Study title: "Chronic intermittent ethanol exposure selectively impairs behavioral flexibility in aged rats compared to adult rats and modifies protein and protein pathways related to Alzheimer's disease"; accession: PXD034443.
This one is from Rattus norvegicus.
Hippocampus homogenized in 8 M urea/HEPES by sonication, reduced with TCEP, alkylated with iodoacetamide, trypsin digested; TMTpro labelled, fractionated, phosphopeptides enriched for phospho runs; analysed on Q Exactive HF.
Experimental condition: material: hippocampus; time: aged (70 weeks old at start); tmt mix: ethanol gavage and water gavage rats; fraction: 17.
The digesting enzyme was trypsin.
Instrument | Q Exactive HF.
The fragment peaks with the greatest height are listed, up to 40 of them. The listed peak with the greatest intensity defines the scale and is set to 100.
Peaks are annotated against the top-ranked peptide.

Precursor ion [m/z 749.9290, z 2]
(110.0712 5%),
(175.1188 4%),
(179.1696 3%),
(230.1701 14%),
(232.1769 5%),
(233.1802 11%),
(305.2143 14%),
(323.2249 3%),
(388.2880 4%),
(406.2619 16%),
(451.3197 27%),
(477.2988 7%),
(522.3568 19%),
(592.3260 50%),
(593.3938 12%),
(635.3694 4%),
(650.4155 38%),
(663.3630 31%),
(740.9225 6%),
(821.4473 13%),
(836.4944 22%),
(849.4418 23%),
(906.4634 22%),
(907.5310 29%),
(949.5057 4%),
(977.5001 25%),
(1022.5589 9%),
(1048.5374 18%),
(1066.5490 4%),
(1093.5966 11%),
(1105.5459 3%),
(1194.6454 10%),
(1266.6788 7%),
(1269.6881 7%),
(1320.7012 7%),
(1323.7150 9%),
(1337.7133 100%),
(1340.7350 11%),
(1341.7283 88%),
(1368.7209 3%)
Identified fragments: y1+ +K(+304.21) = 451.3197, y2+ +A = 522.3568, y3+ +A = 593.3938, y4+ +G = 650.4155, y5+ +W = 836.4944, y6+ +A = 907.5310, y7+ +D = 1022.5589, y8+ +A = 1093.5966, b1+ +(+304.21)-T = 406.2619, b2+ +A = 477.2988, b3+ +D = 592.3260, b4+ +A = 663.3630, b5+ +W = 849.4418, b6+ +G = 906.4634, b7+ +A = 977.5001, b8+ +A = 1048.5374, a4+ = 635.3694, a5+ = 821.4473, a7+ = 949.5057, precursor-H2O++ = 740.9225, whole tag = 305.2143
Shortlist:
  (+304.21)-TADAWGAAK(+304.21) (prob. 99%)
Molecular formula: C55[13C]14H109N13[15N]4O19
Monoisotopic mass: 1497.8437 Da
Bond coverage: 8 of 8
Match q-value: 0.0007
Organism: Rattus norvegicus
Neutral mass: 1497.843 Da